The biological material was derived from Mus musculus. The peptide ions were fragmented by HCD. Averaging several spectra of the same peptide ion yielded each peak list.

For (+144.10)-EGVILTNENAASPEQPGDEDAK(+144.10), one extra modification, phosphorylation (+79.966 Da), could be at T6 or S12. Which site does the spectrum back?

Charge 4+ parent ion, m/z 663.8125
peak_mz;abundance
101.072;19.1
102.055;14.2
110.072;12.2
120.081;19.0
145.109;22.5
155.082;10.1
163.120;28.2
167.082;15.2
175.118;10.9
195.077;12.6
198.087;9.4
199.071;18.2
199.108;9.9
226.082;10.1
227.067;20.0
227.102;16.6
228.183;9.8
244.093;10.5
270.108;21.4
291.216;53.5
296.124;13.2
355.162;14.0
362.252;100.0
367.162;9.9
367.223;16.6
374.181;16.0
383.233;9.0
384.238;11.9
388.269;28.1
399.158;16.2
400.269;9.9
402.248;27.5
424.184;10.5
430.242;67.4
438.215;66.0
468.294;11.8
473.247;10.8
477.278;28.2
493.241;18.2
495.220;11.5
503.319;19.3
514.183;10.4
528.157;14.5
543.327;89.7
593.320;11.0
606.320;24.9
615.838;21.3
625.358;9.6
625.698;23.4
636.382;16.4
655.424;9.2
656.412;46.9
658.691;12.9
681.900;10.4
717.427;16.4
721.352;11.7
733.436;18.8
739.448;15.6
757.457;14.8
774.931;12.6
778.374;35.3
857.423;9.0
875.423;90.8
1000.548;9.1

b6 at 757.457 and b8 at 1000.548: consistent with S12, not with T6. Site: S12. Peptide: (+144.10)-EGVILTNENAAS(+79.97)PEQPGDEDAK(+144.10).

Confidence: 0.99
Ions assigned:
- y1, 291.216
- y2, 362.252
- y3, 477.278
- y4, 606.320
- y5, 721.352
- y6, 778.374
- y7, 875.423
- y7^2, 438.215
- b3, 430.242
- b4, 543.327
- b5, 656.412
- b6, 757.457
- b8, 1000.548
- y8-H2O^2, 493.241
- b6-H2O, 739.448
- a3, 402.248
- PG internal, 155.082
- PE-CO internal, 199.108
- NE-H2O internal, 226.082
- PE internal, 227.102
- NE internal, 244.093
- PGD internal, 270.108
- PEQ internal, 355.162
- PGDE internal, 399.158
- PGDED internal, 514.183
- immonium Q, 101.072
- immonium E, 102.055
- cleaved tag, 145.109